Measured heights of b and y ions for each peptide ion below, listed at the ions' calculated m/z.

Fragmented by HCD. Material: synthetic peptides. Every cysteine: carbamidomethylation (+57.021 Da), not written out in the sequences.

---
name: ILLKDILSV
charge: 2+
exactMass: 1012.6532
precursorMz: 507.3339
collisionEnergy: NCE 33
peak_list:
- [900.576, 9, "y8"]
- [896.582, 8, "b8"]
- [809.549, 23, "b7"]
- [787.492, 32, "y7"]
- [696.465, 60, "b6"]
- [674.408, 10, "y6"]
- [583.381, 55, "b5"]
- [546.313, 1, "y5"]
- [468.354, 3, "b4"]
- [448.794, 1, "b8^2"]
- [340.259, 6, "b3"]
- [318.202, 3, "y3"]
- [227.175, 43, "b2"]
- [205.118, 100, "y2"]
- [118.086, 43, "y1"]

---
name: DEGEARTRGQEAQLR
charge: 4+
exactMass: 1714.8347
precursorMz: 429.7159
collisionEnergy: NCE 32
peak_list:
- [801.421, 1, "y7"]
- [616.341, 2, "y5"]
- [534.276, 17, "y14^3"]
- [529.789, 8, "y9^2"]
- [491.262, 100, "y13^3"]
- [487.299, 6, "y4"]
- [472.255, 4, "y12^3"]
- [429.241, 48, "y11^3"]
- [416.262, 9, "y3"]
- [405.562, 1, "y10^3"]
- [288.203, 6, "y2"]
- [245.077, 5, "b2"]
- [175.119, 10, "y1"]

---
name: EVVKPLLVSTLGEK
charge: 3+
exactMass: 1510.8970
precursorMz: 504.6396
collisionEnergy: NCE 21
peak_list:
- [1066.651, 1, "b10"]
- [1056.630, 2, "y10"]
- [965.603, 1, "b9"]
- [878.571, 2, "b8"]
- [846.493, 2, "y8"]
- [779.503, 16, "b7"]
- [733.409, 34, "y7"]
- [691.935, 1, "y13^2"]
- [666.419, 5, "b6"]
- [642.400, 16, "y12^2"]
- [634.341, 100, "y6"]
- [592.866, 7, "y11^2"]
- [547.309, 17, "y5"]
- [528.819, 4, "y10^2"]
- [483.305, 1, "b9^2"]
- [446.261, 11, "y4"]
- [439.789, 2, "b8^2"]
- [423.750, 3, "y8^2"]
- [390.255, 3, "b7^2"]
- [367.208, 22, "y7^2"]
- [333.713, 1, "b6^2"]
- [333.177, 11, "y3"]
- [328.187, 1, "b3"]
- [317.674, 13, "y6^2"]
- [276.155, 1, "y2"]
- [274.158, 2, "y5^2"]
- [229.118, 4, "b2"]
- [223.634, 1, "y4^2"]
- [147.113, 1, "y1"]

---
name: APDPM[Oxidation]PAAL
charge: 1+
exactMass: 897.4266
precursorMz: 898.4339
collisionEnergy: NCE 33
peak_list:
- [827.397, 4, "y8"]
- [767.339, 18, "b8"]
- [730.344, 4, "y7"]
- [696.302, 21, "b7"]
- [625.265, 5, "b6"]
- [615.317, 60, "y6"]
- [528.212, 66, "b5"]
- [518.264, 7, "y5"]
- [381.177, 18, "b4"]
- [371.229, 100, "y4"]
- [284.124, 14, "b3"]
- [274.176, 3, "y3"]
- [203.139, 4, "y2"]
- [169.097, 24, "b2"]

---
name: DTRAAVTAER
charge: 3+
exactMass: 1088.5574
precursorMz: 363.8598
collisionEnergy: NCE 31
peak_list:
- [715.373, 2, "b7"]
- [646.352, 1, "y6"]
- [614.326, 23, "b6"]
- [575.315, 8, "y5"]
- [515.257, 90, "b5"]
- [487.773, 3, "y9^2"]
- [476.246, 100, "y4"]
- [458.230, 7, "b9^2"]
- [444.220, 22, "b4"]
- [437.249, 4, "y8^2"]
- [375.199, 65, "y3"]
- [373.183, 12, "b3"]
- [304.162, 26, "y2"]
- [258.132, 4, "b5^2"]
- [238.627, 6, "y4^2"]
- [222.614, 2, "b4^2"]
- [217.082, 1, "b2"]
- [188.103, 2, "y3^2"]
- [187.095, 1, "b3^2"]
- [175.119, 35, "y1"]

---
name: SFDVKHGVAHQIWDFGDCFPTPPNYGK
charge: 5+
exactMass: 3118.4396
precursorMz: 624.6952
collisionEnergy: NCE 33
peak_list:
- [1050.473, 5, "b18^2"]
- [970.458, 18, "b17^2"]
- [912.944, 9, "b16^2"]
- [884.434, 14, "b15^2"]
- [873.446, 28, "y8"]
- [870.447, 5, "b8"]
- [810.900, 45, "b14^2"]
- [776.394, 11, "y7"]
- [753.386, 10, "b13^2"]
- [714.357, 3, "b6"]
- [675.346, 100, "y6"]
- [660.346, 21, "b12^2"]
- [647.308, 6, "b17^3"]
- [608.965, 4, "b16^3"]
- [603.804, 20, "b11^2"]
- [578.293, 20, "y5"]
- [540.935, 15, "b14^3"]
- [539.775, 6, "b10^2"]
- [481.241, 3, "y4"]
- [449.203, 4, "b4"]
- [437.227, 9, "y8^2"]
- [402.872, 5, "b11^3"]
- [367.198, 3, "y3"]
- [350.135, 12, "b3"]
- [338.177, 17, "y6^2"]
- [235.108, 12, "b2"]
- [204.134, 6, "y2"]
- [147.113, 7, "y1"]

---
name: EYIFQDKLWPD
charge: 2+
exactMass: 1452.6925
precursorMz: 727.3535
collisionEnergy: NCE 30
peak_list:
- [1223.609, 9, "b9"]
- [1161.594, 2, "y9"]
- [1048.510, 6, "y8"]
- [1037.530, 11, "b8"]
- [924.446, 1, "b7"]
- [901.441, 3, "y7"]
- [796.351, 2, "b6"]
- [773.383, 4, "y6"]
- [681.324, 1, "b5"]
- [658.356, 1, "y5"]
- [553.266, 1, "b4"]
- [524.759, 1, "y8^2"]
- [417.177, 5, "y3"]
- [406.197, 6, "b3"]
- [293.113, 24, "b2"]
- [231.098, 100, "y2"]
- [134.045, 1, "y1"]

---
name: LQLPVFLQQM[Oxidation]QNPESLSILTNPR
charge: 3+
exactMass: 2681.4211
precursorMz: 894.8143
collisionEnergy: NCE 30
peak_list:
- [1468.775, 4, "y13"]
- [1456.762, 11, "b12"]
- [1340.717, 6, "y12"]
- [1226.674, 84, "y11"]
- [1214.660, 8, "b10"]
- [1129.621, 15, "y10"]
- [1000.579, 34, "y9"]
- [913.547, 22, "y8"]
- [811.508, 17, "b7"]
- [800.462, 74, "y7"]
- [713.430, 27, "y6"]
- [698.424, 28, "b6"]
- [613.841, 23, "y11^2"]
- [600.346, 58, "y5"]
- [551.355, 14, "b5"]
- [487.262, 37, "y4"]
- [457.277, 11, "y8^2"]
- [386.215, 19, "y3"]
- [355.234, 34, "b3"]
- [272.172, 37, "y2"]
- [242.150, 100, "b2"]
- [175.119, 12, "y1"]

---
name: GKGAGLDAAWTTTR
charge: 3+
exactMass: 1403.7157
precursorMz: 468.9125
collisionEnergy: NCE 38
peak_list:
- [921.442, 2, "y8"]
- [806.416, 5, "y7"]
- [741.389, 10, "b9"]
- [735.378, 11, "y6"]
- [670.352, 18, "b8"]
- [664.341, 57, "y5"]
- [599.315, 22, "b7"]
- [484.288, 14, "b6"]
- [478.262, 100, "y4"]
- [377.214, 37, "y3"]
- [371.204, 4, "b5"]
- [371.198, 4, "b9^2"]
- [368.193, 3, "y6^2"]
- [314.182, 5, "b4"]
- [300.161, 3, "b7^2"]
- [276.167, 11, "y2"]
- [243.145, 7, "b3"]
- [186.124, 11, "b2"]
- [175.119, 36, "y1"]

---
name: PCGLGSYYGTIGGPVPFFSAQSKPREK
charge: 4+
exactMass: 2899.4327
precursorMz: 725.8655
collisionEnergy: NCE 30
peak_list:
- [1421.754, 14, "y12"]
- [1177.632, 3, "y10"]
- [1056.446, 11, "b10"]
- [1030.564, 6, "y9"]
- [1002.039, 5, "y19^2"]
- [973.528, 4, "y18^2"]
- [955.398, 6, "b9"]
- [943.532, 3, "y8"]
- [923.005, 10, "y17^2"]
- [898.376, 6, "b8"]
- [872.495, 3, "y7"]
- [866.462, 100, "y16^2"]
- [837.952, 24, "y15^2"]
- [809.441, 23, "y14^2"]
- [760.915, 3, "y13^2"]
- [744.436, 4, "y6"]
- [735.313, 25, "b7"]
- [711.380, 69, "y12^2"]
- [662.854, 2, "y11^2"]
- [657.404, 2, "y5"]
- [615.672, 2, "y17^3"]
- [589.320, 2, "y10^2"]
- [572.250, 7, "b6"]
- [539.963, 2, "y14^3"]
- [529.309, 12, "y4"]
- [485.218, 4, "b5"]
- [474.589, 5, "y12^3"]
- [428.196, 6, "b4"]
- [315.112, 4, "b3"]
- [258.091, 5, "b2"]
- [147.113, 2, "y1"]

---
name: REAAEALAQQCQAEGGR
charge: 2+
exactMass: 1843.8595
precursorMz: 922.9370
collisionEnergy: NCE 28
peak_list:
- [1556.712, 37, "b14"]
- [1288.606, 38, "y12"]
- [1104.485, 11, "y10"]
- [1068.543, 10, "b10"]
- [1033.448, 8, "y9"]
- [940.485, 12, "b9"]
- [905.389, 31, "y8"]
- [812.426, 15, "b8"]
- [741.389, 28, "b7"]
- [557.268, 58, "b5"]
- [289.162, 100, "y3"]
- [286.151, 13, "b2"]
- [175.119, 9, "y1"]

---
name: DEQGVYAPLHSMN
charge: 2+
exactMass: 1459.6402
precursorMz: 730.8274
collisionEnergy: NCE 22
peak_list:
- [1328.594, 3, "b12"]
- [1216.578, 1, "y11"]
- [1197.553, 1, "b11"]
- [1110.521, 1, "b10"]
- [1088.519, 25, "y10"]
- [1031.498, 8, "y9"]
- [973.463, 3, "b9"]
- [932.429, 100, "y8"]
- [769.366, 48, "y7"]
- [763.326, 24, "b7"]
- [698.329, 77, "y6"]
- [692.289, 17, "b6"]
- [664.801, 5, "b12^2"]
- [608.793, 26, "y11^2"]
- [601.276, 1, "y5"]
- [599.280, 1, "b11^2"]
- [529.225, 51, "b5"]
- [488.192, 8, "y4"]
- [430.157, 38, "b4"]
- [373.135, 20, "b3"]
- [351.133, 1, "y3"]
- [264.101, 1, "y2"]
- [245.077, 16, "b2"]
- [133.061, 8, "y1"]